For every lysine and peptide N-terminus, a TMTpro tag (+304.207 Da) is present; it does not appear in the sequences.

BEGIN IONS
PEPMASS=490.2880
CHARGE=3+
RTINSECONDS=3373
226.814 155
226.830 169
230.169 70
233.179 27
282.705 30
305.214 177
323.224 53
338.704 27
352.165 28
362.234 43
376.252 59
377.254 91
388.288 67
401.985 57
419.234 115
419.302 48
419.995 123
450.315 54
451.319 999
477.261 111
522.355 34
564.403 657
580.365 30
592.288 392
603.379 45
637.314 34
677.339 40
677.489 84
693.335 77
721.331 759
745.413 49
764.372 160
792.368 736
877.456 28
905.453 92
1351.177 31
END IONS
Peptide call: GDDEAILK, probability 0.99
Modified residues: only the fixed ones; Error: -0.6 ppm; Explained intensity: 76%; Protein: S1 motif domain-containing protein (Bd0954, Q6MPA5); Organism: Bdellovibrio bacteriovorus; Precursor neutral mass: 1467.842 Da; Order not shown by the fragments: none
Labelled peaks: y2 2+ (282.705); whole tag (305.214); b1 (362.234); y1 (451.319); b2 (477.261); y2 (564.403); b3 (592.288); y3 (677.489); a4 (693.335); b4 (721.331); a5 (764.372); b5 (792.368); a6 (877.456); b6 (905.453)

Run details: The sample comes from Bdellovibrio bacteriovorus HD100. Recorded for this sample: strain: HD100 and K-12 MG1655; material: cell pellet; genotype: wild type; medium: Ca/HEPES buffer. The peptides come from proteins digested with trypsin. Note that the instrument was Orbitrap Fusion Lumos.